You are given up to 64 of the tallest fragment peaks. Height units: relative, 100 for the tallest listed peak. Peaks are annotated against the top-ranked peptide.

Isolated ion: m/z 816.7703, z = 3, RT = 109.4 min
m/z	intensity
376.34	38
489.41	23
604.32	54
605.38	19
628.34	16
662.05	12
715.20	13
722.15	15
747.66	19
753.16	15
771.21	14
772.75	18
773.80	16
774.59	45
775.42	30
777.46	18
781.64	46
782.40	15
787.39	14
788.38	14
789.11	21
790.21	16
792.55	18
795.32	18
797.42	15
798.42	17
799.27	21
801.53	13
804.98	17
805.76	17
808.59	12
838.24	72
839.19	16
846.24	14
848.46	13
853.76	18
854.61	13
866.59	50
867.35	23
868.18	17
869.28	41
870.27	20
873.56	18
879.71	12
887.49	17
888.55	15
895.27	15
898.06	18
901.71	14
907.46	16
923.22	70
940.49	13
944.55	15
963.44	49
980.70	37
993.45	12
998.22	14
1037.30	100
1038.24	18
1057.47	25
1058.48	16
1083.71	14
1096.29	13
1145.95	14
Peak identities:
| m/z | ion |
|---|---|
| 376.34 | y1 |
| 489.41 | y2 |
| 604.32 | y3 |
| 774.59 | y5 |
| 873.56 | y6 |
| 753.16 | y11^2+ |
| 781.64 | y12^2+ |
| 1096.29 | y19^2+ |
| 628.34 | b6 |
| 887.49 | b9 |
| 944.55 | b10 |
| 1057.47 | b11 |
| 838.24 | b16^2+ |
| 866.59 | b17^2+ |
| 923.22 | b18^2+ |
| 980.70 | b19^2+ |
| 1037.30 | b20^2+ |
| 798.42 | b8-H2O |
| 715.20 | b14^2+ or b7 |
| 605.38 | y3 M+1 |
| 1058.48 | b11 M+1 |
Possible sequences:
  [Acetyl]-SQVAAESTAGLDQQFVGLDLK[TMT6plex] | confident
Monoisotopic mass: 2447.2747 Da | Share of listed intensity explained: 49% | Cleavages seen: 11 of 20 | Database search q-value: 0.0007 | Taxon: Mus musculus | Stretches of unproven order: S1-Q2, V3-E6, S7-A9, D12-F15

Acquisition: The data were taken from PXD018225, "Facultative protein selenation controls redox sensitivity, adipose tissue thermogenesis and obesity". The sample was taken from Mus musculus. Protein cleavage by trypsin. Data were collected with CID fragmentation on LTQ Orbitrap Velos. Fragment tolerance: 0.5 m/z.